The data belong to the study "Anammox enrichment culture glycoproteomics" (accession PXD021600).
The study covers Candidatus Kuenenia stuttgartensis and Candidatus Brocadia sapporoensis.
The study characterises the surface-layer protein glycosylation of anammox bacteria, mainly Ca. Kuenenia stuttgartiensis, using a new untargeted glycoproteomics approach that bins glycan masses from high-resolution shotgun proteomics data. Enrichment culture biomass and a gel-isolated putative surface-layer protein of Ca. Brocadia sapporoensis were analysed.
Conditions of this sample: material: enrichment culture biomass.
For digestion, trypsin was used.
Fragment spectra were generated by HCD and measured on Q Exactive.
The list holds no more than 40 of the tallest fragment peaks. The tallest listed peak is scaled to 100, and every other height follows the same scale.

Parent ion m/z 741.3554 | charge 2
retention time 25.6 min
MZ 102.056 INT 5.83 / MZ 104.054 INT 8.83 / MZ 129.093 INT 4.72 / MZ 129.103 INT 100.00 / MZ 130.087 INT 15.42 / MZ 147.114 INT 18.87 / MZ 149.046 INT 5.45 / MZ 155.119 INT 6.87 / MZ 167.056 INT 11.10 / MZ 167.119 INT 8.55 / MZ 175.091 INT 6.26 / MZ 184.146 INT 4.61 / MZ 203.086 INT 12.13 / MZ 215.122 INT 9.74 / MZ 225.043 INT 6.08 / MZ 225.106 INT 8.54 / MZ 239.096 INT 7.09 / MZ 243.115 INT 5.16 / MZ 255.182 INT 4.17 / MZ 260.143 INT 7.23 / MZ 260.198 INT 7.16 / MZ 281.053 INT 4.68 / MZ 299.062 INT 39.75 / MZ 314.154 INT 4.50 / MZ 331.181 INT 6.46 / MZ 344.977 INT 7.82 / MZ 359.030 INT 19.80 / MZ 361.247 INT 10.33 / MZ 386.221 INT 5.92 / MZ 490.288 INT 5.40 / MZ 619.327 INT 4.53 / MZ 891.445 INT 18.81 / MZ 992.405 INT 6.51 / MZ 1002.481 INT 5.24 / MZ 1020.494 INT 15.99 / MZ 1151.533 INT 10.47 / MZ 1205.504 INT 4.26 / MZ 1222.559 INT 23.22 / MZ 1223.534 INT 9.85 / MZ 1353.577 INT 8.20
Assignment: KMAMEGSQEETLK, 0.99
Modified residues: none
Formula: C60H104N16O23S2
Explained intensity: 60%
Neutral mass: 1480.696 Da
Order not fixed by the main ion series: K1-M2, G6-Q8
Annotation:
MZ 102.056 INT 5.83 immonium E / MZ 104.054 INT 8.83 immonium M / MZ 129.093 INT 4.72 ? / MZ 129.103 INT 100.00 y1-H2O / MZ 130.087 INT 15.42 y1-NH3 / MZ 147.114 INT 18.87 y1 / MZ 149.046 INT 5.45 ? / MZ 155.119 INT 6.87 ? / MZ 167.056 INT 11.10 ? / MZ 167.119 INT 8.55 ? / MZ 175.091 INT 6.26 ? / MZ 184.146 INT 4.61 ? / MZ 203.086 INT 12.13 ? / MZ 215.122 INT 9.74 ? / MZ 225.043 INT 6.08 ? / MZ 225.106 INT 8.54 ? / MZ 239.096 INT 7.09 ? / MZ 243.115 INT 5.16 b2-NH3 / MZ 255.182 INT 4.17 ? / MZ 260.143 INT 7.23 b2 / MZ 260.198 INT 7.16 y2 / MZ 281.053 INT 4.68 ? / MZ 299.062 INT 39.75 ? / MZ 314.154 INT 4.50 b3-NH3 / MZ 331.181 INT 6.46 b3 / MZ 344.977 INT 7.82 ? / MZ 359.030 INT 19.80 ? / MZ 361.247 INT 10.33 y3 / MZ 386.221 INT 5.92 ? / MZ 490.288 INT 5.40 y4 / MZ 619.327 INT 4.53 y5 / MZ 891.445 INT 18.81 y8 / MZ 992.405 INT 6.51 b9 / MZ 1002.481 INT 5.24 y9-H2O / MZ 1020.494 INT 15.99 y9 / MZ 1151.533 INT 10.47 y10 / MZ 1205.504 INT 4.26 b11-NH3 / MZ 1222.559 INT 23.22 y11 / MZ 1223.534 INT 9.85 ? / MZ 1353.577 INT 8.20 ?